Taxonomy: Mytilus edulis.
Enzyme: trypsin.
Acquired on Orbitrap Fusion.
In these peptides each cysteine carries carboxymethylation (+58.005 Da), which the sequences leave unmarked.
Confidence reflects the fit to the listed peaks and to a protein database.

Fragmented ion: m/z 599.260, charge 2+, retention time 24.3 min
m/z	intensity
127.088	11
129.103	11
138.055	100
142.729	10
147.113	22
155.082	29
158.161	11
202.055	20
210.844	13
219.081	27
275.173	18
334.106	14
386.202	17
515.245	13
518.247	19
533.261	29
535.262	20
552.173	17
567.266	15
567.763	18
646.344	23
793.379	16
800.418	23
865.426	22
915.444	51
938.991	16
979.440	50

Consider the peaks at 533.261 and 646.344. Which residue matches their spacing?
The gap is 113.083, which matches leucine or isoleucine (L/I), residue mass 113.084.

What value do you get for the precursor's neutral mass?
By the relation M = (m/z − 1.00728) × 2, M is 1196.505 Da.

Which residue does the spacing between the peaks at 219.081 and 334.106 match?
The gap amounts to 115.025; the matching residue is aspartate (D) at residue mass 115.027.

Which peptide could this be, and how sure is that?
AM(+15.99)DAM(+15.99)LEEQK
Probability: 0.99

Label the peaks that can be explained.
147.11,y1 +K
275.17,y2 +Q
533.26,y4 +EE
646.34,y5 +L
793.38,y6 +M(+15.99)
979.44,y8 +DA
219.08,b2 +AM(+15.99)
334.11,b3 +D
552.17,b5 +AM(+15.99)
129.10,y1-H2O
386.20,y3-H2O
515.25,y4-H2O
800.42,y7-CH4SO
915.44,y8-CH4SO
155.08,b2-CH4SO
567.27,parent-CH4SO^2
567.76,parent-CH4SO^2 M+1

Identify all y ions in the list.
y1, y2, y4, y5, y6 and y8.